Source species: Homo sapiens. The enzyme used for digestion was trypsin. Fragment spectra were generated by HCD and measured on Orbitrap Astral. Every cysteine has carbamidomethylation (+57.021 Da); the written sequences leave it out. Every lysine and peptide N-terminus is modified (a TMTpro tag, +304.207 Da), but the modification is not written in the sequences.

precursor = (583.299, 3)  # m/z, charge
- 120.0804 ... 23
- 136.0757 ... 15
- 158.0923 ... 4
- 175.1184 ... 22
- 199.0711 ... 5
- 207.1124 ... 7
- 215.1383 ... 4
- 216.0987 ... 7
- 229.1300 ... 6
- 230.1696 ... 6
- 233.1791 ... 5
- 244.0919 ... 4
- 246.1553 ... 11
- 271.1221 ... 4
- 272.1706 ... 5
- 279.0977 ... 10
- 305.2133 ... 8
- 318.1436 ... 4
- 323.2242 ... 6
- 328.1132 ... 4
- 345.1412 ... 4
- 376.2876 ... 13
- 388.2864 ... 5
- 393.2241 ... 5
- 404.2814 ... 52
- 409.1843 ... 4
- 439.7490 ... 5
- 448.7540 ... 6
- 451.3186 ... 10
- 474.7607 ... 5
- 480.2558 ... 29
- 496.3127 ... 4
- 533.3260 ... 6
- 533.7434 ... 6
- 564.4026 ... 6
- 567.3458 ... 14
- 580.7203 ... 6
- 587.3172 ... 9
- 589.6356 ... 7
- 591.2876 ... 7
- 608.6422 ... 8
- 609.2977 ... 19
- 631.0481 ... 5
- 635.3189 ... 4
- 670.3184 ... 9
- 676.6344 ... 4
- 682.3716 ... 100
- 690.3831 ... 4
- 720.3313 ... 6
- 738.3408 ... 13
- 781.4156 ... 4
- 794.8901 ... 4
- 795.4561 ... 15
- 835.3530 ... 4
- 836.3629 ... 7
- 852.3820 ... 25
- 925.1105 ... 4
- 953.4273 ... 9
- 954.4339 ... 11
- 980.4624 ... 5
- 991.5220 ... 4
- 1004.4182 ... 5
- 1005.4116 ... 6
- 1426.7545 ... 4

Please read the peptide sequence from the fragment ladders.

The precursor at m/z 583.299, charge 3+, has a neutral mass of 1746.875 Da.

The y ions, taken from the C-terminus, build up from water plus a proton (19.018):
y1 175.1184: +156.1006 = R
y2 246.1553: +71.0369 = A
y3 393.2241: +147.0688 = F
y4 480.2558: +87.0317 = S
y5 609.2977: +129.0419 = E
y6 738.3408: +129.0431 = E
y7 852.3820: +114.0412 = N
y8 953.4273: +101.0453 = T
End of the y ladder to MH+: 794.46 = residues not identified by this step

b series, N-terminal end first, starting from the mass of a proton (1.007):
b1 404.2814: +403.2741 = V with the terminal +304.21
b2 567.3458: +163.0644 = Y
b3 682.3716: +115.0258 = D
b4 795.4561: +113.0845 = L/I

With a calculated mass of 1746.875 Da, VYDITNEESFAR is the matched peptide. Caveat: nothing in these steps tells L from I.

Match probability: 0.99
Peaks accounted for:
ion	m/z
immonium F	120.0804
immonium Y	136.0757
y1-NH3	158.0923
y1	175.1184
internal IT	215.1383
internal TN	216.0987
y2-NH3	229.1300
internal NE	244.0919
y2	246.1553
internal YD	279.0977
intact tag	305.2133
internal TNE	345.1412
a1	376.2876
y3	393.2241
b1	404.2814
y4	480.2558
b2	567.3458
y5-H2O	591.2876
y5	609.2977
b3	682.3716
y6-H2O	720.3313
y6	738.3408
b4	795.4561
y7-NH3	835.3530
y7	852.3820
y8	953.4273
y8 isotope	954.4339